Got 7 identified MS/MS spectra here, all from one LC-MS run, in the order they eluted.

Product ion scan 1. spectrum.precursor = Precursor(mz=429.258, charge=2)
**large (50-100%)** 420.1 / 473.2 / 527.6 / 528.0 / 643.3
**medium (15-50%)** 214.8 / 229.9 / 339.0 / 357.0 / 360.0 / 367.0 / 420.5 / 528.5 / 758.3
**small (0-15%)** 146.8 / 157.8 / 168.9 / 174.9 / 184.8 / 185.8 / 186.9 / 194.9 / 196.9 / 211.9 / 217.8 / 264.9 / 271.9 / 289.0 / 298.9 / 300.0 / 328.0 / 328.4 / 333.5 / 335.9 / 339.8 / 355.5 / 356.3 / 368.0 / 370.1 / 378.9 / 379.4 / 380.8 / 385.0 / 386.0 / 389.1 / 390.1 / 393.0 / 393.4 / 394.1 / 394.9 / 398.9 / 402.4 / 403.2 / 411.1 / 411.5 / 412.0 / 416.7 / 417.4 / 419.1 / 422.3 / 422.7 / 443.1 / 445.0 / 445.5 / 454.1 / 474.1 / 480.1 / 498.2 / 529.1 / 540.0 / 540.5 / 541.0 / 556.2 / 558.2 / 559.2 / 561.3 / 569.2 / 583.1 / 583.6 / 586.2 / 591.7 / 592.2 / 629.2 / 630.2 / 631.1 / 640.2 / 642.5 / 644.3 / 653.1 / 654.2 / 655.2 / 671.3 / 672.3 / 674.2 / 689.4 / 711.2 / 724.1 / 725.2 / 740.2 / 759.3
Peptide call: VN[Deamidated]GIIAAAK
ID confidence: 0.99
Fragment matches:
289.0  y3
360.0  y4
473.2  y5
586.2  y6
643.3  y7
758.3  y8
214.8  b2
385.0  b4
498.2  b5
569.2  b6
640.2  b7
711.2  b8
367.0  b4-H2O
480.1  b5-H2O
186.9  a2
357.0  a4
420.1  p-H2O++
386.0  b4 isotope
474.1  y5 isotope
644.3  y7 isotope
759.3  y8 isotope

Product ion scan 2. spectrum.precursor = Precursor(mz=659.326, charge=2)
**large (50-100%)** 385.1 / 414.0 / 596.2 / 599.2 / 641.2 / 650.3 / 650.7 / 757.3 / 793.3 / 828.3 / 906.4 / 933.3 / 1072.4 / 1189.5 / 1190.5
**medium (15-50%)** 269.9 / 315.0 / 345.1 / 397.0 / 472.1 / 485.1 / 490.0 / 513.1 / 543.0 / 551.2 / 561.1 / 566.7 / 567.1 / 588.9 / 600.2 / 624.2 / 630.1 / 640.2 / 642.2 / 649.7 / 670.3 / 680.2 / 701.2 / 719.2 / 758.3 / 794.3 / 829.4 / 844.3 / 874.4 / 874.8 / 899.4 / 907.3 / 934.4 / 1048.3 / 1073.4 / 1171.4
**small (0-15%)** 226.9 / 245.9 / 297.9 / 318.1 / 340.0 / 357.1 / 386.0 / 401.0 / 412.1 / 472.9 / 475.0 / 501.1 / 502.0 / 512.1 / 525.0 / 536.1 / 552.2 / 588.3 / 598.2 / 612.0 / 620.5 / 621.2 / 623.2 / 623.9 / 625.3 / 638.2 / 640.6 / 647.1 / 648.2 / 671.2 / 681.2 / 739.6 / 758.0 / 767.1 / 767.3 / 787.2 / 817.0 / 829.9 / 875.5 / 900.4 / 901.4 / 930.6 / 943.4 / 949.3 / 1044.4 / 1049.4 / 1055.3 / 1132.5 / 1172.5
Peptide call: MDATAASAPEVVR
ID confidence: 0.99
Fragment matches:
599.2  y5
670.3  y6
757.3  y7
828.3  y8
899.4  y9
318.1  b3
490.0  b5
561.1  b6
648.2  b7
719.2  b8
1044.4  b11
401.0  b4-H2O
472.1  b5-H2O
701.2  b8-H2O
650.3  p-H2O++
600.2  y5 isotope
671.2  y6 isotope
829.4  y8 isotope
900.4  y9 isotope

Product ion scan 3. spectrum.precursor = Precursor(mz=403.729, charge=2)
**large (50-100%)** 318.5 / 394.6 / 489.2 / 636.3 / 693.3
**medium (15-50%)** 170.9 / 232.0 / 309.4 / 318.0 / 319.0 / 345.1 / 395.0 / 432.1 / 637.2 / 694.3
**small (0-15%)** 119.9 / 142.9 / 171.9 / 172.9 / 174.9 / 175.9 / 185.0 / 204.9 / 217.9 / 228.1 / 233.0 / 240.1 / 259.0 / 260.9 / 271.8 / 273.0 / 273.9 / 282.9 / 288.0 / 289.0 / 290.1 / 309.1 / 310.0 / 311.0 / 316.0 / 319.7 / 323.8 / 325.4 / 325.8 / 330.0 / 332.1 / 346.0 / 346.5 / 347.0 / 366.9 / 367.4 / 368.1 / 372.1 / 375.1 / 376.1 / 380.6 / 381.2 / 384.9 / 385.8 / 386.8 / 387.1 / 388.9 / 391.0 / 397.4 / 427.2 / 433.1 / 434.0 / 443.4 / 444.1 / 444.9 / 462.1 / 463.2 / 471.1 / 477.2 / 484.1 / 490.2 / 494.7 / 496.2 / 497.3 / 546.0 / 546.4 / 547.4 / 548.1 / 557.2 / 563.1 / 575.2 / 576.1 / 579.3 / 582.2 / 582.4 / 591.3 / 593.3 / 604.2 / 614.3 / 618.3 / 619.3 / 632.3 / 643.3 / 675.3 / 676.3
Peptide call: IGFGSIGR
ID confidence: 0.99
Fragment matches:
232.0  y2
345.1  y3
432.1  y4
489.2  y5
636.3  y6
318.5  y6++
693.3  y7
170.9  b2
318.0  b3
375.1  b4
462.1  b5
575.2  b6
471.1  y5-H2O
618.3  y6-H2O
675.3  y7-H2O
444.1  b5-H2O
557.2  b6-H2O
142.9  a2
394.6  p-H2O++
119.9  immonium F
376.1  b4 isotope
433.1  y4 isotope
463.2  b5 isotope
490.2  y5 isotope
576.1  b6 isotope
637.2  y6 isotope
694.3  y7 isotope

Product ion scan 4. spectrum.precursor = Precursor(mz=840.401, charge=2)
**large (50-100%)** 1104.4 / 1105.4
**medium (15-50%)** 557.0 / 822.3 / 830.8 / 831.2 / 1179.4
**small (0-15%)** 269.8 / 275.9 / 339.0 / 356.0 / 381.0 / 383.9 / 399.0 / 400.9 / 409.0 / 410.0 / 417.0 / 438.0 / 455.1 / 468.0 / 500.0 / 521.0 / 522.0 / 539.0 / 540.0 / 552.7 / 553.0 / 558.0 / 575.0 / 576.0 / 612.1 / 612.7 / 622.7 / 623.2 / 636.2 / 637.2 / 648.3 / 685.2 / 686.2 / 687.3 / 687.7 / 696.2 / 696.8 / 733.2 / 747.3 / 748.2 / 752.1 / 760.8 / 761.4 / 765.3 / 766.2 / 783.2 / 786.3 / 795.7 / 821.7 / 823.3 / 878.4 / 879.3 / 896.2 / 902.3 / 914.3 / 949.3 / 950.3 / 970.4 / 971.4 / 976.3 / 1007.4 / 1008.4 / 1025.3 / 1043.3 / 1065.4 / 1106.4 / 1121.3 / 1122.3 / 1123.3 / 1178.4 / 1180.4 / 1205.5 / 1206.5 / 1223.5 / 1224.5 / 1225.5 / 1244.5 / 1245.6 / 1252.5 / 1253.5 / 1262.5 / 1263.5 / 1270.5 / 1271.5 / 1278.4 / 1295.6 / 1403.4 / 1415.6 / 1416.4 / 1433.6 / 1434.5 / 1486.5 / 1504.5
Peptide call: ASEEGTPEIENLYAR at M+1
ID confidence: 0.99
Fragment matches:
409.0  y3
636.2  y5
765.3  y6
878.4  y7
1007.4  y8
1104.4  y9
552.7  y9++
1205.5  y10
1262.5  y11
760.8  y13++
417.0  b4
575.0  b6
914.3  b9
1043.3  b10
1270.5  b12
1504.5  b14
748.2  y6-NH3
1244.5  y11-H2O
399.0  b4-H2O
557.0  b6-H2O
783.2  b8-H2O
896.2  b9-H2O
1025.3  b10-H2O
1252.5  b12-H2O
1416.4  b13-NH3
1486.5  b14-H2O
830.8  p-H2O++
558.0  b6-H2O isotope
576.0  b6 isotope
637.2  y5 isotope
766.2  y6 isotope
879.3  y7 isotope
1105.4  y9 isotope
1206.5  y10 isotope
1271.5  b12 isotope

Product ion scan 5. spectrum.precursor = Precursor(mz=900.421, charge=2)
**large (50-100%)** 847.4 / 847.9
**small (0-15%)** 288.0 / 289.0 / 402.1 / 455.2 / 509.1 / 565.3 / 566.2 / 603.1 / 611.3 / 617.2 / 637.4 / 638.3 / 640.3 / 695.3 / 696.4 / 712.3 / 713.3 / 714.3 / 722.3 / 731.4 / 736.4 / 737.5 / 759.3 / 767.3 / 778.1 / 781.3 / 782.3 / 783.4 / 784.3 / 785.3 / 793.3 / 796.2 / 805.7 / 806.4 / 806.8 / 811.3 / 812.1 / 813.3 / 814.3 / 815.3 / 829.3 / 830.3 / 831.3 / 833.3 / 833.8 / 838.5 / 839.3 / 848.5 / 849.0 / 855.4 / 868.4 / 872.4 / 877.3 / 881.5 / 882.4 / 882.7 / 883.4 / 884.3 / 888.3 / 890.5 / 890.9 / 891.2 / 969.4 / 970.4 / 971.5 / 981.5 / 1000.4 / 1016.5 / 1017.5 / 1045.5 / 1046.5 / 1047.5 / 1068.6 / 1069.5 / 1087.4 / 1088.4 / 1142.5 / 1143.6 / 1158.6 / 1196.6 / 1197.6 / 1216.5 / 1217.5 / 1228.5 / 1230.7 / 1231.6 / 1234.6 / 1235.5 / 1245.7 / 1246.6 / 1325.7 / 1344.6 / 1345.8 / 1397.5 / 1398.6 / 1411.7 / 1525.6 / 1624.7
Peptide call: GDTNSQEVADAFYQVR
ID confidence: 0.90
Fragment matches:
402.1  y3
565.3  y4
712.3  y5
783.4  y6
969.4  y8
1068.6  y9
1325.7  y11
1088.4  b11
1235.5  b12
881.5  y7-NH3
813.3  b8-H2O
566.2  y4 isotope
713.3  y5 isotope
784.3  y6 isotope
970.4  y8 isotope
1069.5  y9 isotope

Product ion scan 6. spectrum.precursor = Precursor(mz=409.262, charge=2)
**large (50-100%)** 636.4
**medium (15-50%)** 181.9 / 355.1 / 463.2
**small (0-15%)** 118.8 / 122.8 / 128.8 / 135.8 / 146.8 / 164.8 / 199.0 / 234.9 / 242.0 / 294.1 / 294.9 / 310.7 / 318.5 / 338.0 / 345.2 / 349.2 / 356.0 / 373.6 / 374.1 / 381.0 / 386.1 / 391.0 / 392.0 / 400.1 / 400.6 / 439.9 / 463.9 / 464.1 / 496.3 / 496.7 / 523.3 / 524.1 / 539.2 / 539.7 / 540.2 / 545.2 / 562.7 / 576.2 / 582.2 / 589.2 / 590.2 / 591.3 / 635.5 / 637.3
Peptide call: KLLPALY
ID confidence: 0.90
Fragment matches:
181.9  y1
294.9  y2
463.2  y4
576.2  y5
242.0  b2
355.1  b3
523.3  b5
636.4  b6
400.1  p-H2O++
356.0  b3 isotope
524.1  b5 isotope
637.3  b6 isotope

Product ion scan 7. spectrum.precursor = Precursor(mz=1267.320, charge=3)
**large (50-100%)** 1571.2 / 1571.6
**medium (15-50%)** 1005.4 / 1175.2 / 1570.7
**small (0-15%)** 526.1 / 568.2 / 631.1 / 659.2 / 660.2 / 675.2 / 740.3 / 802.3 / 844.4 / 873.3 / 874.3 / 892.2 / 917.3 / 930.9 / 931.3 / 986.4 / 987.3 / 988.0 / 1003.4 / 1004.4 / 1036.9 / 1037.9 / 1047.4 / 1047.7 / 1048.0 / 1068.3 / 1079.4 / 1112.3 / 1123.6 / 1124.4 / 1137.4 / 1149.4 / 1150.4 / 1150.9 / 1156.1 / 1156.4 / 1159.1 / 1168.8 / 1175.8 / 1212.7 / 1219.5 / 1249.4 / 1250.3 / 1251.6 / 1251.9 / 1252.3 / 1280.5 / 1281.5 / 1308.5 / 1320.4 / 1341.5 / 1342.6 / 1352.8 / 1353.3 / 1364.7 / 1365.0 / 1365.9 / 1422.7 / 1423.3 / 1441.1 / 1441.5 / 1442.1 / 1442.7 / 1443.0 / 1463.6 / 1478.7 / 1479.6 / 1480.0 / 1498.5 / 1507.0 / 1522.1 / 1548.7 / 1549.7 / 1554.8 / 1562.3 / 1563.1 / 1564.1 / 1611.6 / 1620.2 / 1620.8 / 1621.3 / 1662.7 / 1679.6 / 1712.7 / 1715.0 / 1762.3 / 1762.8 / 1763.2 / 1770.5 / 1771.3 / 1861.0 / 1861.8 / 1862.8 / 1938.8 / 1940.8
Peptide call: YLGPEVPAEDLIWQDVIPAVDHPLVDDKDIADLK at M+1
ID confidence: 0.99
Fragment matches:
1478.7  y13
1861.0  y17
931.3  y17++
1251.9  y22++
1364.7  y24++
1571.2  y28++
1175.2  y32+++
1441.5  b26++
1770.5  b32++
1156.4  y31+++ or a11
1620.8  b29++ or y29++
1479.6  y13 isotope

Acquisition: The sample was prepared from Rhizobium cf. leguminosarum. Sample details: material: whole cell lysate; treatment: sulfoquinovose. The digesting enzyme was trypsin. Fragmentation was carried out by CID, with LTQ Orbitrap Elite as the instrument. Fragment masses are of low resolution, good to about 0.5 m/z.